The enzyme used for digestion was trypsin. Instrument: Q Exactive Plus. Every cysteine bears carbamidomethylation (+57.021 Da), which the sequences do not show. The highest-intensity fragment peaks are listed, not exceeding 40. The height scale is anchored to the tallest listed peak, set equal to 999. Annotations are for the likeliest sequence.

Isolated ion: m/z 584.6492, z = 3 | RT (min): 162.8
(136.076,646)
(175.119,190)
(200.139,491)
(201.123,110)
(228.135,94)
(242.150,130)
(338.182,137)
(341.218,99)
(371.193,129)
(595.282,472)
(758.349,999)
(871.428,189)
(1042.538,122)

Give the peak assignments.
immonium Y: 136.076
y1: 175.119
a2: 200.139
b2: 228.135
internal-QI: 242.150
y2: 338.182
b3: 341.218
internal-IEQ: 371.193
y4: 595.282
y5: 758.349
y6: 871.428

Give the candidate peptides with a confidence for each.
{"NLIEQIGLLYQEYR": "99%"}